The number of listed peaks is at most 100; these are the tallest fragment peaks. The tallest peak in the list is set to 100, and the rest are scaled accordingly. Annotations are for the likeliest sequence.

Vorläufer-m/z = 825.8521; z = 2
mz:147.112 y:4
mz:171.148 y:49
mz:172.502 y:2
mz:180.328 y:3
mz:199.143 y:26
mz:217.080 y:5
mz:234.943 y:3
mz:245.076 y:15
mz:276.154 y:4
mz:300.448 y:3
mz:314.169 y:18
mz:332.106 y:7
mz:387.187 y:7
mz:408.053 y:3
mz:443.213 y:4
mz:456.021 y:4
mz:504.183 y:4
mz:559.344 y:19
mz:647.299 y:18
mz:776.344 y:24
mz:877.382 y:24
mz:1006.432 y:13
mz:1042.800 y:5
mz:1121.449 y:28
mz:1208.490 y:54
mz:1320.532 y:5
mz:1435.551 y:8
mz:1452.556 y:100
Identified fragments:
| m/z | ion |
|---|---|
| 147.112 | y1+ |
| 276.154 | y2+ |
| 647.299 | y5+ |
| 776.344 | y6+ |
| 877.382 | y7+ |
| 1006.432 | y8+ |
| 1121.449 | y9+ |
| 1208.490 | y10+ |
| 1452.556 | y12+ |
| 199.143 | b2+ |
| 314.169 | b3+ |
| 443.213 | b4+ |
| 387.187 | y3-H2O+ |
| 1435.551 | y12-NH3+ |
| 171.148 | a2+ |
| 217.080 | int. ES |
| 245.076 | int. DE |
| 332.106 | int. DES |
Best hit: VVDESDETENQEEK - 99%
Theoretical neutral mass: 1649.6904 Da
Mass error: -0.5 ppm
Intensity explained: 89%
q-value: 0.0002
Protein: WD repeat and HMG-box DNA-binding protein 1 (WDHD1, O75717)
Taxon: Homo sapiens
Precursor neutral mass: 1649.690 Da

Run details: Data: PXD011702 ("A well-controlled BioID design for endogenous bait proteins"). The sample analysed here came from Homo sapiens. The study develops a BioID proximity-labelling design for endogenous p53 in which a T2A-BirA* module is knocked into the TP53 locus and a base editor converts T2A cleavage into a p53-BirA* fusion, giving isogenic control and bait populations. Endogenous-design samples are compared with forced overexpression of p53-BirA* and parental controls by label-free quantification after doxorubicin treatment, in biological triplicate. Recorded for this sample: strain: HCT116; material: cells; treatment: doxorubicin and biotin; dose: doxorubicin 1 µM; biotin 50 µM; time: 24 h; medium: McCoy's 5A with dialyzed FBS; extract: streptavidin enrichment of biotinylated proteins. Enzymatic digestion was performed using trypsin. The instrument in this experiment was Q Exactive. Processing: isotope clusters collapsed and converted to charge 1; other peaks left as measured.